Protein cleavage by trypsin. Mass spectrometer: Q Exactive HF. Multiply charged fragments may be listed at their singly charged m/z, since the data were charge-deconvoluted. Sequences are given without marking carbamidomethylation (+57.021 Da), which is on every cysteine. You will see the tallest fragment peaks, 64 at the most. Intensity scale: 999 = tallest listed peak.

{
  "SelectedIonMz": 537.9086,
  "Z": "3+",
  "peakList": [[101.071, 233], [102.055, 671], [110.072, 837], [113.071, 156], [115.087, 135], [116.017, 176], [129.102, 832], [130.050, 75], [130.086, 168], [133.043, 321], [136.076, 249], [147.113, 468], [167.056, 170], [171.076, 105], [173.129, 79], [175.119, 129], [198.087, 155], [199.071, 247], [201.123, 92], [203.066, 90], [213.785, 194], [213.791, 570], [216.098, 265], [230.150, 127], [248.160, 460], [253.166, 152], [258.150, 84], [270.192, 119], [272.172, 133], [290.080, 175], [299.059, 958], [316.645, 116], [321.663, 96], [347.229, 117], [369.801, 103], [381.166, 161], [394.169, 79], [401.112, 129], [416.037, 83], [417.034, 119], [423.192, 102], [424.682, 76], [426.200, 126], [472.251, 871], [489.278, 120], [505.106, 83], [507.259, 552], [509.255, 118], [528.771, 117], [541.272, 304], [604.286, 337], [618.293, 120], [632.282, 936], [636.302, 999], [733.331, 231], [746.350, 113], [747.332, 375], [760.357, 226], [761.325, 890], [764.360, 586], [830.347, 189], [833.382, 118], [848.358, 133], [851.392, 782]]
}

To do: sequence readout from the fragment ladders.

The precursor m/z of 537.9086 at charge 3+ translates to a neutral mass of 1610.704 Da.

y series, C-terminal end first, starting from the mass of water plus a proton (19.018):
y1 147.113: +128.095 = K
y2 248.160: +101.047 = T
y3 347.229: +99.069 = V
y4 507.259: +160.030 = C(+57.02)
y5 636.302: +129.043 = E
y6 764.360: +128.058 = Q
y7 851.392: +87.032 = S
End of the y ladder to MH+: 760.32 = an unassigned stretch

Starting from a proton (1.007), the b series reads from the N-terminus:
b2 270.192: +269.185 = a mass that would fit L/I + R
b4 472.251: +202.059 = a mass that would fit A + M, or D + S
b5 632.282: +160.031 = C(+57.02)
b6 761.325: +129.043 = E
b7 848.358: +87.033 = S

Partial sequence: [269.185 Da][202.059 Da]CESQECVTK.

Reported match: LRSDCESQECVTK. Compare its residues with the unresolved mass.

Gap 269.185 -> LR (269.185)
Gap 202.059 -> SD (202.059)
Total: 1610.703 Da calculated, 1610.704 Da from the precursor.

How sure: 0.99
Ion assignments:
y5 636.302
b5 632.282
b6 761.325
b4 472.251
y1-H2O 129.102
y7 851.392
imm. E 102.055
y6 764.360
y4 507.259
y1 147.113
y2 248.160
y6-NH3 747.332
a5 604.286
imm. C(cam) 133.043
internal-SQ 216.098
imm. Q 101.071
a6 733.331
b7-H2O 830.347
internal-CE 290.080
y1-NH3 130.086
b6^2+ 381.166
internal-SQ-H2O 198.087
b2-NH3 253.166
b7 848.358
y2-H2O 230.150
y7^2+ 426.200
y5-H2O 618.293
b2 270.192
y7-H2O 833.382
y3 347.229
b5^2+ 316.645
y6-H2O 746.350
internal-VT 201.123
internal-SD 203.066
internal-VT-CO 173.129
b7^2+ 424.682